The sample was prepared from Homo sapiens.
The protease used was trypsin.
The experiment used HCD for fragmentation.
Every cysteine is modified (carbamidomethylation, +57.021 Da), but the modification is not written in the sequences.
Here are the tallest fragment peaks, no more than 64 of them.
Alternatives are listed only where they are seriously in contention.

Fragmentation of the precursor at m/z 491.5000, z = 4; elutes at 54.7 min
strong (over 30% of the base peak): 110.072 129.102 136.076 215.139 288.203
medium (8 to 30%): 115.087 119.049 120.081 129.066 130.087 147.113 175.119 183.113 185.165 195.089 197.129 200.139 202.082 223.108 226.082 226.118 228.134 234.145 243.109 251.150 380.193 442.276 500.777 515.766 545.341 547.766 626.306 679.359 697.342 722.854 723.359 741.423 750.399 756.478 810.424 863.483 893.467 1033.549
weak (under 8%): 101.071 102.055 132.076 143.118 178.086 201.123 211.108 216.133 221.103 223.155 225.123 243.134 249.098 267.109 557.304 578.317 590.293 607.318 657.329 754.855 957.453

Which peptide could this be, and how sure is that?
{"EILVNQTAHM(ox)LACYRK": 0.90}

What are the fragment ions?
* 147.113 = y_1
* 626.306 = y_4
* 697.342 = y_5
* 810.424 = y_6
* 957.453 = y_7
* 547.766 = y_8++
* 754.855 = y_12++
* 243.134 = b_2
* 129.102 = y_1-H2O
* 130.087 = y_1-NH3
* 893.467 = y_7-CH4SO
* 515.766 = y_8-CH4SO++
* 722.854 = y_12-CH4SO++
* 225.123 = b_2-H2O
* 102.055 = a_1
* 215.139 = a_2
* 101.071 = Imm-Q
* 110.072 = Imm-H
* 136.076 = Imm-Y
* 723.359 = y_12-CH4SO++ iso1

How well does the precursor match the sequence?
With a calculated m/z of 491.5027, the error comes to -5.4 ppm.

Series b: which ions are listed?
b2.

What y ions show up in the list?
y1, y4, y5, y6, y7, y8 and y12.